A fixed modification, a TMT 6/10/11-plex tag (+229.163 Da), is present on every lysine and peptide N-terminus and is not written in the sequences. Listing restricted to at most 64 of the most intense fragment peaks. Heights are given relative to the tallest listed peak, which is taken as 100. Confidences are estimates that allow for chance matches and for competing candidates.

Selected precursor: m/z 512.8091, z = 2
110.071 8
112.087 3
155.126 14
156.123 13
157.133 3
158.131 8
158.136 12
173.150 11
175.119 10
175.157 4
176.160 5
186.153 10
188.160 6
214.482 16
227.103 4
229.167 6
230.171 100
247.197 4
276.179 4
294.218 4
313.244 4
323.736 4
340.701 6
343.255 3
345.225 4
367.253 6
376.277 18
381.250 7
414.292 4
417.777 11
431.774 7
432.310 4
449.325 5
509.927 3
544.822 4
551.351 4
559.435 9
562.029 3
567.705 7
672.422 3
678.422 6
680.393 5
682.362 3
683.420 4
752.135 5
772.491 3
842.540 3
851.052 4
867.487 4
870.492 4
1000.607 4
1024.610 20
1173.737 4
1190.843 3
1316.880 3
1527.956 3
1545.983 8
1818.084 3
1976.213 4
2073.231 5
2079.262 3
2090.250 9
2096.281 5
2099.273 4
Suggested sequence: IAHELGR (probable, 85%) / anything else (outside chance, 15%)
Molecular formula: C42[13C]4H78N13[15N]O12; Calculated monoisotopic mass: 1023.6028 Da; Precursor error: +0.8 ppm; Explained intensity: 36%; Bond coverage: 5 of 6; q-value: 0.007; Source protein: DnaJ homolog subfamily C member 1 (DNAJC1, Q96KC8); Residues: 356-362; Species: Homo sapiens; Residues the ladder does not order: L5-G6
Ion assignments: 110.071 (immonium H) | 112.087 (immonium R-17) | 175.119 (y1) | 230.171 (whole tag) | 340.701 (b4^2+) | 343.255 (b1) | 345.225 (y3) | 414.292 (b2) | 551.351 (b3) | 680.393 (b4) | 682.362 (y6) | 1024.610 (precursor)

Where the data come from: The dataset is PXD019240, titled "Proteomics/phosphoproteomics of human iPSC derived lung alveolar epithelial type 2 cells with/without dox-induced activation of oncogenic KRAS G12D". The material is from Homo sapiens. Experimental condition: strain: iPSC line with NKX2-1 GFP and SFTPC tdTomato reporters; material: iPSC-derived alveolar epithelial type 2 cells; genotype: doxycycline-inducible KRAS G12D in AAVS1; extract: whole proteome; tmt mix: doxycycline vs vehicle. Digestion of the proteins employed trypsin. Data were collected on Q Exactive HF-X. Note that fragments of known charge are reported as if singly charged.